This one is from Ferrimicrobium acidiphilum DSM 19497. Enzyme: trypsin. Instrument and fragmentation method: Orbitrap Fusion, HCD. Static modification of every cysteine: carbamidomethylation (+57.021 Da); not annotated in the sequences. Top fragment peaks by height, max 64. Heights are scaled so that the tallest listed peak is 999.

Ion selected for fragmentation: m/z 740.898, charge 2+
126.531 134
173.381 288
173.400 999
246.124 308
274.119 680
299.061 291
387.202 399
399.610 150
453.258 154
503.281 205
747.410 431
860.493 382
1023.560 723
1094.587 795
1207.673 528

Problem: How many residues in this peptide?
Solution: It contains 13 residues.

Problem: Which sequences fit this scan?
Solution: {"SWLAYLLMGTTPK": "very strong"}

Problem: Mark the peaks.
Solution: 1094.587 is y10; 1023.560 is y9; 274.119 is b2; 1207.673 is y11; 747.410 is y7; 387.202 is b3; 860.493 is y8; 246.124 is a2; 503.281 is y5

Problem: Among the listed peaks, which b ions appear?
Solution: b2 and b3.

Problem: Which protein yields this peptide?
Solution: DNA-directed RNA polymerase subunit beta' (rpoC, A0A0D8FX28), residues 112 to 124.

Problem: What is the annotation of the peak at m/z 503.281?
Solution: The ion y5 accounts for m/z 503.281: the last 5 residues (GTTPK), charge 1+.

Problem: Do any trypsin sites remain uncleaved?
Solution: No, none.